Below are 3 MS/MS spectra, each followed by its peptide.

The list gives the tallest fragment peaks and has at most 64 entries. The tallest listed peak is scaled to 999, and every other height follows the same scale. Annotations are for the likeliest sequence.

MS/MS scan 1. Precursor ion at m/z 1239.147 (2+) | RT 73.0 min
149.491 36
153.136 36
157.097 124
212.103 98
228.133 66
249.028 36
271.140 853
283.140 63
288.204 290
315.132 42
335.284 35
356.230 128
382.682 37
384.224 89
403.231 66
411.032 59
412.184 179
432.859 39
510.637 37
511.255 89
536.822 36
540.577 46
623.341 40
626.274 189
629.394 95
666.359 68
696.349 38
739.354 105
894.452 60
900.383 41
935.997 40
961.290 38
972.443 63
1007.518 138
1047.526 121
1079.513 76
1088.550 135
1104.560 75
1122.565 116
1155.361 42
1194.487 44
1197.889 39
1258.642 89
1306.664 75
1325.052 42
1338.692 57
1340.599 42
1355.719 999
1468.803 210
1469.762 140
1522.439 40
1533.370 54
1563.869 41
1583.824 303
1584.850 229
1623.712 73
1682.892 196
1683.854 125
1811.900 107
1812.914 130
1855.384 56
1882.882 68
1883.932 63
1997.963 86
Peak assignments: 157.097 = b2; 212.103 = int. PN; 228.133 = int. NL; 271.140 = b3; 283.140 = int. PNA; 288.204 = y2; 315.132 = int. NAE; 356.230 = a4; 384.224 = b4; 403.231 = y3; 412.184 = int. PNAE; 626.274 = int. PNAEVD; 629.394 = y5; 666.359 = b7; 894.452 = b9; 1047.526 = y19++; 1088.550 = y9; 1104.560 = b11-H2O; 1122.565 = b11; 1258.642 = y11; 1338.692 = y12-NH3; 1355.719 = y12; 1468.803 = y13; 1583.824 = y14; 1682.892 = y15
Hits:
1) GVNLPNAEVDLPGLSEQDLLDLR, almost certain, 99%
Elemental formula: C107H177N29O38 | Calculated monoisotopic mass: 2476.2809 Da | Matched intensity: 65% | Precursor neutral mass: 2476.279 Da | Residues whose order the peaks leave open: G1-V2, P5-A7, G13-L14, S15-D18, L22-R23

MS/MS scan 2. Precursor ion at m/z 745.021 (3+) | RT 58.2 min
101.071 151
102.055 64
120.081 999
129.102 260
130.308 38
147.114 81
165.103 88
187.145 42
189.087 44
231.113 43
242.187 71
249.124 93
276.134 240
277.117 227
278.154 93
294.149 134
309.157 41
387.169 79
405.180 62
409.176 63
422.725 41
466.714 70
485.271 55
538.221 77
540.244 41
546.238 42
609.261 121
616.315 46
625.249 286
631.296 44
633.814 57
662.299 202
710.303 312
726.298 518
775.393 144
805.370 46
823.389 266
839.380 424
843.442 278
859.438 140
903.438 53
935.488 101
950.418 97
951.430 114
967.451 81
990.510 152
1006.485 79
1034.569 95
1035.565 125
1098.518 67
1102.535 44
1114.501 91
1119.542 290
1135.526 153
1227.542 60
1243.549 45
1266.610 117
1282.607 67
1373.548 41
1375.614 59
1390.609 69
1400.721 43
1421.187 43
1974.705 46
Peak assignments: 101.071 = immonium Q; 102.055 = immonium E; 120.081 = immonium F; 129.102 = y1-H2O; 147.114 = y1; 189.087 = int. TS; 242.187 = b2; 276.134 = int. FQ; 277.117 = y2-NH3; 294.149 = y2; 387.169 = int. EFQ-H2O; 405.180 = int. EFQ; 409.176 = y3; 485.271 = b4; 538.221 = y4; 616.315 = b5; 625.249 = y5; 633.814 = b10++; 662.299 = y6-CH4SO; 726.298 = y6; 839.380 = y7; 843.442 = b7; 903.438 = y8-CH4SO; 950.418 = y8-NH3; 967.451 = y8; 990.510 = b8; 1102.535 = b9-NH3; 1114.501 = y9; 1119.542 = b9; 1243.549 = y10; 1266.610 = b10; 1390.609 = y11
Hits:
1) IKENMQVFEFQLTSEDM[Oxidation]K, almost certain, 99%
Elemental formula: C97H153N23O33S2 | Calculated monoisotopic mass: 2232.0443 Da | Matched intensity: 66% | Precursor neutral mass: 2232.041 Da | Residues whose order the peaks leave open: I1-K2, E3-N4, Q6-V7

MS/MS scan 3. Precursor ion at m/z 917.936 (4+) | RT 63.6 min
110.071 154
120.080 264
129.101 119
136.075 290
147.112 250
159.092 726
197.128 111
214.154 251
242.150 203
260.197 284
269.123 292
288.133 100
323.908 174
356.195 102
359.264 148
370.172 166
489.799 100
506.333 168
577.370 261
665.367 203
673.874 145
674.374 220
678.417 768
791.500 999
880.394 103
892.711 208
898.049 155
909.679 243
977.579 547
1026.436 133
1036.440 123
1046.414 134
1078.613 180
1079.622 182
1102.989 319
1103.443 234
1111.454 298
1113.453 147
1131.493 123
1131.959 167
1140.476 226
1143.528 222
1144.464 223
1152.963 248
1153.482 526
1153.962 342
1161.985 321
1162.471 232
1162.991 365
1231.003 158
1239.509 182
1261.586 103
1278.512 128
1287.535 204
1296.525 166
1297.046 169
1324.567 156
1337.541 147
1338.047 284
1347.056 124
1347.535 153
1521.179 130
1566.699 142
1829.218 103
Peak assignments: 110.071 = immonium H; 120.080 = immonium F; 129.101 = y1-H2O; 136.075 = immonium Y; 147.112 = y1; 159.092 = immonium W; 214.154 = a2; 242.150 = b2; 260.197 = y2; 269.123 = int. PGN; 288.133 = int. TW; 356.195 = b3; 359.264 = y3; 370.172 = int. GNTP; 506.333 = y4; 577.370 = y5; 665.367 = y12-NH3++; 673.874 = y12++; 674.374 = y12++ iso1; 678.417 = y6; 791.500 = y7; 898.049 = b26+++; 977.579 = y8; 1026.436 = b9-NH3; 1111.454 = b21++; 1113.453 = b10-NH3; 1153.482 = b22-NH3++; 1161.985 = b22++; 1287.535 = b25-NH3++; 1338.047 = b26-NH3++
Hits:
1) QLNYQHSDGSYSTFGNHGGGNTPGNTWLTAFVLK, highly likely, 90%
Elemental formula: C163H234N46O52 | Calculated monoisotopic mass: 3667.7080 Da | Matched intensity: 59% | Precursor neutral mass: 3667.715 Da | Residues whose order the peaks leave open: Q1-L2, Y4-N21, P23-T26

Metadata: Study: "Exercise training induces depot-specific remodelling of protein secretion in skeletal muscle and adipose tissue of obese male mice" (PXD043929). Source organism: Mus musculus. Sample conditions: material: visceral (epididymal) adipose tissue explant secretome; treatment: exercise training; health: obese; medium: EX-CELL 325 PF CHO serum-free medium. The digestion used trypsin.